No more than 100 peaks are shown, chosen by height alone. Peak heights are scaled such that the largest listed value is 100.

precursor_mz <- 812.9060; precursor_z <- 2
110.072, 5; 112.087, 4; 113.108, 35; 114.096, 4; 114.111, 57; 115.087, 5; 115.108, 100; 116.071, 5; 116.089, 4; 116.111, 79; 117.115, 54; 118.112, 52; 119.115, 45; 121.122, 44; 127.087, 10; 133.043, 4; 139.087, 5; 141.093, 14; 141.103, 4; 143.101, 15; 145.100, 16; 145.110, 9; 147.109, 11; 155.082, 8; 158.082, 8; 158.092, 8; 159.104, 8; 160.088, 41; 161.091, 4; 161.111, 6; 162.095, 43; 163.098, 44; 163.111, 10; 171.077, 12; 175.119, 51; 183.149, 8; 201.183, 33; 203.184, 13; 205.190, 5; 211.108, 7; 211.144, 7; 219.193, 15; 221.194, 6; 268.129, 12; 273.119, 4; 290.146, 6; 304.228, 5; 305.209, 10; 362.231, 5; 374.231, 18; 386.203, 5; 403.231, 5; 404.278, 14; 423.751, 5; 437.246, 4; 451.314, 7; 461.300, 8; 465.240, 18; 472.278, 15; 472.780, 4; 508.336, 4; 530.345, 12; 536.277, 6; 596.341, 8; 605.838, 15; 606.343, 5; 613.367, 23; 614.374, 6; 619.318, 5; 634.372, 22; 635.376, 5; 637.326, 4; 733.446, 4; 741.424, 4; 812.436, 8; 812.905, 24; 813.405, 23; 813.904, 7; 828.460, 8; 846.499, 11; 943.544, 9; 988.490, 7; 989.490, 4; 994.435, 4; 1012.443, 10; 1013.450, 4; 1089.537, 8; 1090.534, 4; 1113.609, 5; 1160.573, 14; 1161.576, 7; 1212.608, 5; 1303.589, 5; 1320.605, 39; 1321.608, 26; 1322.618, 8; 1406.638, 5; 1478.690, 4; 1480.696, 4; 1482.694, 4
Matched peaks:
| m/z | ion |
|---|---|
| 175.119 | y(1) |
| 290.146 | y(2) |
| 403.231 | y(3) |
| 613.367 | y(5) |
| 741.424 | y(6) |
| 828.460 | y(7) |
| 988.490 | y(8) |
| 1089.537 | y(9) |
| 1160.573 | y(10) |
| 465.240 | b(1) |
| 536.277 | b(2) |
| 637.326 | b(3) |
| 1012.443 | b(6) |
| 158.092 | y(1)-17 |
| 273.119 | y(2)-17 |
| 386.203 | y(3)-17 |
| 596.341 | y(5)-17 |
| 619.318 | b(3)-18 |
| 994.435 | b(6)-18 |
| 437.246 | a(1) |
| 812.905 | precursor^2 |
| 112.087 | imm R-17 |
| 133.043 | imm C(cam) |
| 113.108 | reporter ion |
| 114.111 | reporter ion |
| 115.108 | reporter ion |
| 116.111 | reporter ion |
| 117.115 | reporter ion |
| 118.112 | reporter ion |
| 119.115 | reporter ion |
| 121.122 | reporter ion |
| 614.374 | y(5) M+1 |
| 813.405 | precursor^2 M+1 |
| 813.904 | precursor^2 M+2 |
| 989.490 | y(8) M+1 |
| 1013.450 | b(6) M+1 |
| 1090.534 | y(9) M+1 |
| 1161.576 | y(10) M+1 |
Likeliest peptide: [iTRAQ8plex]-C[Carbamidomethyl]ATC[Carbamidomethyl]SQPILDR
Match confidence: very strong, 99%
PTMs: an iTRAQ 8-plex tag on the N-terminus, carbamidomethylation on C1 and carbamidomethylation on C4
Formula: C59[13C]7H113N20[15N]O22S2
Monoisotopic mass: 1623.8016 Da
Mass error: -2.5 ppm
Matched intensity: 52%
Bonds covered: 9 of 10
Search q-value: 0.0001
Observed mass: 1623.797 Da
Order not fixed by the main ion series: P7-I8

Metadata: Sample: Homo sapiens. Experimental condition: material: uterosacral ligament connective tissue. Enzyme used for proteolysis: trypsin. Spectra from Q Exactive.